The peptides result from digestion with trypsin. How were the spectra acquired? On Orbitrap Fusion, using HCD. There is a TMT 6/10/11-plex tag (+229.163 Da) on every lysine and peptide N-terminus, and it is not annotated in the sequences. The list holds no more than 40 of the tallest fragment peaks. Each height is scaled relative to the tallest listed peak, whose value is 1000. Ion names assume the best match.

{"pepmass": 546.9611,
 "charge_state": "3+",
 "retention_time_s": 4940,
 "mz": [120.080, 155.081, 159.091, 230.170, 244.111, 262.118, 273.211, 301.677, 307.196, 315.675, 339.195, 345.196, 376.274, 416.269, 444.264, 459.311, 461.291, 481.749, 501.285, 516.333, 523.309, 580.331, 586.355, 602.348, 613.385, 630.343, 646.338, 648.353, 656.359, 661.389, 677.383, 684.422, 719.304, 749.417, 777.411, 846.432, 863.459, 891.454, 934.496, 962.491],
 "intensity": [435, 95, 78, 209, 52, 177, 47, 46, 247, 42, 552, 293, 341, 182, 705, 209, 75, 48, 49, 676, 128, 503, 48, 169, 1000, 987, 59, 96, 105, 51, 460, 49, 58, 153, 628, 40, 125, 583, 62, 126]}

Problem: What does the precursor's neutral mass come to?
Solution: With 1.00728 as the proton mass, (m/z − 1.00728) × 3 = 1637.861 Da.

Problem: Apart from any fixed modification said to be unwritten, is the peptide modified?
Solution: Yes, the following: oxidation on M9.

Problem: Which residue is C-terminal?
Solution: K (lysine).

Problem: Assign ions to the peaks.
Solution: 613.385 y4-CH4SO | 630.343 b3 | 444.264 b2 | 516.333 y3-CH4SO | 777.411 b4 | 891.454 b5 | 339.195 y4++ | 580.331 y3 | 677.383 y4 | 120.080 imm(F) | 376.274 y1 | 345.196 b1 | 307.196 y4-CH4SO++ | 230.170 cleaved tag | 459.311 y2-CH4SO | 416.269 a2 | 262.118 internal FN | 602.348 a3 | 749.417 a4 | 523.309 y2 | 962.491 b6 | 863.459 a5 | 155.081 internal PG | 159.091 imm(W) | 934.496 a6 | 684.422 y5-CH4SO

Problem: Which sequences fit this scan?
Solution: DVWFNAPGM(ox)K
Assignment confidence: 0.99
Also possible: none in contention